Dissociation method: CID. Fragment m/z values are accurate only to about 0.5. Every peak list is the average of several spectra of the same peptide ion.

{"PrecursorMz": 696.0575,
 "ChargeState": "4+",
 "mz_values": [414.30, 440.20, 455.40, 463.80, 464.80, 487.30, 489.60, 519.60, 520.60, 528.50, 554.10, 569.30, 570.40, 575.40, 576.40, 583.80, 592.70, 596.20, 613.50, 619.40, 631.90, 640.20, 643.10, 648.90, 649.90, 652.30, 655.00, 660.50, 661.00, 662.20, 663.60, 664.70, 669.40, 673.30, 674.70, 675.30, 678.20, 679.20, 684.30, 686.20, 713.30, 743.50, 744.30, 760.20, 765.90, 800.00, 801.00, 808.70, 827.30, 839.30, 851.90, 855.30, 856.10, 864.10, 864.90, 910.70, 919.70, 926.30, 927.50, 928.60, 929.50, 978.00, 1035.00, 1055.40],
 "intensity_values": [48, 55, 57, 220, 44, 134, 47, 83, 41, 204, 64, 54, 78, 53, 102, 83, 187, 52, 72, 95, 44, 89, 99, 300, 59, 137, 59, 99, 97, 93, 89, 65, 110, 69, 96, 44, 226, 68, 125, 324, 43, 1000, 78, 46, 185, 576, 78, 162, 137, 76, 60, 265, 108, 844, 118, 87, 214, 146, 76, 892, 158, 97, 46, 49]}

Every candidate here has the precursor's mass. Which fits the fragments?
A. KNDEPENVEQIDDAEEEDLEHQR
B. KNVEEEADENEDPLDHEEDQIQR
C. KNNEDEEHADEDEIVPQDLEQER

A, which is KNDEPENVEQIDDAEEEDLEHQR. Count of matched b and y ions: 25 for A, 4 for B and 10 for C.

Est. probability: 0.99
Explained peaks: 440.20 = y3, 569.30 = y4, 686.20 = y11++, 743.50 = y12++, 800.00 = y13++, 576.40 = y14+++, 978.00 = y16++, 1035.00 = y17++, 765.90 = y19+++, 487.30 = b4, 713.30 = b6, 827.30 = b7, 414.30 = b7++, 648.90 = b11++, 463.80 = b8++ or y7++, 528.50 = b9++ or y8++, 592.70 = y9++ or b10++, 864.10 = y14++ or b15++, 926.30 = y7 or b8, 928.60 = y15++ or b16++